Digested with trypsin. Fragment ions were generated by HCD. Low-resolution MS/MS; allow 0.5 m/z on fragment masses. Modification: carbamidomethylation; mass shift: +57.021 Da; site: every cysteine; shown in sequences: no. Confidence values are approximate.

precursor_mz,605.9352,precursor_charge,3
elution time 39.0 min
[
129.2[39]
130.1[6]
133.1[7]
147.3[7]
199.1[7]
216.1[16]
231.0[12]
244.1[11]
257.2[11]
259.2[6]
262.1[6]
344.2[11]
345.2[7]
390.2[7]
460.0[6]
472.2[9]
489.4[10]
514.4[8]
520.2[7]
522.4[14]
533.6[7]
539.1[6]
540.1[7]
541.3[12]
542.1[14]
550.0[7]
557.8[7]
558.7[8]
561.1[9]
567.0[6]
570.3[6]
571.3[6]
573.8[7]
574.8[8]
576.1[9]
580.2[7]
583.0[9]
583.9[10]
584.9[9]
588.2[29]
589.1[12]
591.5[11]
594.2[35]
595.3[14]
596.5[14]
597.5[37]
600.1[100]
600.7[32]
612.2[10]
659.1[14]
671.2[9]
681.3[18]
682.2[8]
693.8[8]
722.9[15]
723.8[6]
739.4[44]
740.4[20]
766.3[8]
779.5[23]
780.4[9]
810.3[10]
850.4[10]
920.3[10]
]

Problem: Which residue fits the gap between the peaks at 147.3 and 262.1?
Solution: Delta = 114.8; match: aspartate (D) (residue mass 115.0).

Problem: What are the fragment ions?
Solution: 147.3 y1 | 262.1 y2 | 390.2 y3 | 681.3 y6 | 810.3 y7 | 659.1 y11²⁺ | 722.9 y12²⁺ | 779.5 y13²⁺ | 259.2 b2 | 129.2 y1-H2O | 244.1 y2-H2O | 231.0 a2 | 344.2 a3 | 594.2 y5 or y10²⁺ | 612.2 b5-NH3 or b10²⁺ | 600.1 parent-H2O³⁺ | 682.2 y6 isotope

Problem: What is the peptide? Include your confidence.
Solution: EELKECGCESGFKDK (99%)

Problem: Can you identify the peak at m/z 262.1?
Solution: m/z 262.1 is identified as y2, representing the last 2 residues (DK), charge 1+.

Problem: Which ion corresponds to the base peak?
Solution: Peak at m/z 600.1, assigned parent-H2O³⁺: the whole peptide after loss of water.